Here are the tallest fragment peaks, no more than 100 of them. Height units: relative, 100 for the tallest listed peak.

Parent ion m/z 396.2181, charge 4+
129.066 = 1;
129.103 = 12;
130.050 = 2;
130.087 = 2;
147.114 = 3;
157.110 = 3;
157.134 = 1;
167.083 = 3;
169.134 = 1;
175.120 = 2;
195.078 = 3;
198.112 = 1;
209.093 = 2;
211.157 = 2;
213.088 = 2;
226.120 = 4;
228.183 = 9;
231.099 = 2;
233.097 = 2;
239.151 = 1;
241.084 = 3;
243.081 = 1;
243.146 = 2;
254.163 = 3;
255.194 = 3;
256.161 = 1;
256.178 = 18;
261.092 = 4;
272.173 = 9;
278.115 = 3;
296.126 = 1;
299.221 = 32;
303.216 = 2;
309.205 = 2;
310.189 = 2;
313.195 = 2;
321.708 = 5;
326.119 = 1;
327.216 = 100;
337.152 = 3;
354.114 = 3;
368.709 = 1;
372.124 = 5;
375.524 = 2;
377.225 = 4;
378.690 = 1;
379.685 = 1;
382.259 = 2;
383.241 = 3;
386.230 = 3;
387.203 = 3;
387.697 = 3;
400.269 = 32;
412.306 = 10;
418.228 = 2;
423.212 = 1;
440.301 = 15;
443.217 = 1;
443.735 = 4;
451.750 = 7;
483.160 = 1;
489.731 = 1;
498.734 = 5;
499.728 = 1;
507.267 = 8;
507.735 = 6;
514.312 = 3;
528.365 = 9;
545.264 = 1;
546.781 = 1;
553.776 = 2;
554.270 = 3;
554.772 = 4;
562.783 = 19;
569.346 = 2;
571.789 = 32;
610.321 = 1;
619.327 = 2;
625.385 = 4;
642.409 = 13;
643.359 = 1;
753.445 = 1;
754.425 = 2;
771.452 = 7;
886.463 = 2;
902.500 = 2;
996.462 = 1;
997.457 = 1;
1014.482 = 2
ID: RVALEE[-18.0106]MENKPRK (0.90)
Monoisotopic mass: 1580.8457 Da
Mass error: -1.5 ppm
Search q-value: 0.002
Observed mass: 1580.843 Da
Order not fixed by the main ion series: R1-V2
Fragment assignments: 327.216 [b3], 299.221 [a3], 571.789 [y9 2+], 400.269 [y3], 562.783 [y9-H2O 2+], 256.178 [b2], 440.301 [b4], 642.409 [y5], 129.103 [y1-H2O], 412.306 [a4], 228.183 [a2], 528.365 [y4], 507.267 [y8 2+], 451.750 [y7 2+], 771.452 [y6], 321.708 [y5 2+], 372.124 [int EE[-18.0106]M], 261.092 [int ME], 625.385 [y5-NH3], 377.225 [y6-H2O 2+], 241.084 [int EE[-18.0106]], 383.241 [y3-NH3], 254.163 [int PR], 147.114 [y1], 386.230 [y6 2+], 354.114 [int EE[-18.0106]M-H2O], 754.425 [y6-NH3], 130.087 [y1-NH3], 569.346 [b5], 382.259 [y3-H2O], 243.146 [int NK], 213.088 [int EE[-18.0106]-CO], 309.205 [b3-H2O], 303.216 [y2], 313.195 [y5-NH3 2+], 902.500 [y7], 619.327 [y10-H2O 2+], 310.189 [b3-NH3], 233.097 [int ME-CO], 239.151 [b2-NH3], 243.081 [int E[-18.0106]M], 753.445 [y6-H2O]

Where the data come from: The peptides result from digestion with trypsin. Fragmentation: HCD; instrument: Orbitrap Exploris 480.